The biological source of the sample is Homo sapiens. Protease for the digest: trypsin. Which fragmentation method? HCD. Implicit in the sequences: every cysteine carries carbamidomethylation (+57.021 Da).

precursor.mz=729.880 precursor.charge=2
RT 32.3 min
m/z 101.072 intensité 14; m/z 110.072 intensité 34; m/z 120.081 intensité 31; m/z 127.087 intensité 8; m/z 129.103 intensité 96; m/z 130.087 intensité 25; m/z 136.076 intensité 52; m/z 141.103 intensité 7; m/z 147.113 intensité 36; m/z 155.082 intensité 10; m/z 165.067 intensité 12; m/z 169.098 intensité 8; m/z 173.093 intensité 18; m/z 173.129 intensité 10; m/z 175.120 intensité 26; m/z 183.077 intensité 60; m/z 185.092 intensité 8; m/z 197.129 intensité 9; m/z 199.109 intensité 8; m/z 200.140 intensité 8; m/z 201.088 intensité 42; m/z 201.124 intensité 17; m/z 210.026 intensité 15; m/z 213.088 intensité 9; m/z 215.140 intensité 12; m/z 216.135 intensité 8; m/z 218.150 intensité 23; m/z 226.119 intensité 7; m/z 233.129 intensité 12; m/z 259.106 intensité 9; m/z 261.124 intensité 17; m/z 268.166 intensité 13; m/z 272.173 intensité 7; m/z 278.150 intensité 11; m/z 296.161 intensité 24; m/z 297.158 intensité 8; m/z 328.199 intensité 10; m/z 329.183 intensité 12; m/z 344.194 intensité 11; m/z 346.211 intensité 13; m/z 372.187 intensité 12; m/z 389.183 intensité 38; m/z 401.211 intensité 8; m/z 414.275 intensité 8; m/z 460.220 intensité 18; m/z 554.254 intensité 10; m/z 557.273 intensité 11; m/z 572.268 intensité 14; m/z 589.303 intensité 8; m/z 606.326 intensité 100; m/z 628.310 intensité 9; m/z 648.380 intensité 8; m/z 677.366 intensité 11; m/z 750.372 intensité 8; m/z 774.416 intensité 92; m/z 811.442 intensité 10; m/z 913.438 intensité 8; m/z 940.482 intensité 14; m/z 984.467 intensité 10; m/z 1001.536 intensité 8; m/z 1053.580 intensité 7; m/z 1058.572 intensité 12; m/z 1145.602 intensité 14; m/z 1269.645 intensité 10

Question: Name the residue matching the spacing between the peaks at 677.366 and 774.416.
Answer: The residue matching the gap of 97.050 is proline (P), residue mass 97.053.

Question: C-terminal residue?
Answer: K (lysine).

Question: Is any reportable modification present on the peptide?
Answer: Yes. What should be reported: acetylation on the N-terminus.

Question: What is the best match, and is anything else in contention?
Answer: [Acetyl]-ASISGGGLPAPYQAK [0.99]

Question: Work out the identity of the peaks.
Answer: 147.113: y1, 218.150: y2, 346.211: y3, 606.326: y5, 677.366: y6, 774.416: y7, 1001.536: y10, 1058.572: y11, 1145.602: y12, 201.088: b2, 572.268: b7, 129.103: y1-H2O, 130.087: y1-NH3, 200.140: y2-H2O, 201.124: y2-NH3, 328.199: y3-H2O, 329.183: y3-NH3, 589.303: y5-NH3, 183.077: b2-H2O, 296.161: b3-H2O, 554.254: b7-H2O, 173.093: a2, 141.103: internal PA-CO, 169.098: internal PA, 233.129: internal PY-CO, 259.106: internal SGGG, 261.124: internal PY, 268.166: internal GLP, 389.183: internal PYQ, 460.220: internal APYQ, 557.273: internal PAPYQ, 628.310: internal PAPYQA, 101.072: imm(Q), 136.076: imm(Y)

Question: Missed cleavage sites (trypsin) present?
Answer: None were missed.

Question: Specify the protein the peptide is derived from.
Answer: Carbonic anhydrase 4 (CA4, P22748), residues 98 to 112.

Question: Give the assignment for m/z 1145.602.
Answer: At m/z 1145.602: y12, corresponding to the last 12 residues (SGGGLPAPYQAK), charge 1+.

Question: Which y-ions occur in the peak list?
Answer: y1, y2, y3, y5, y6, y7, y10, y11 and y12.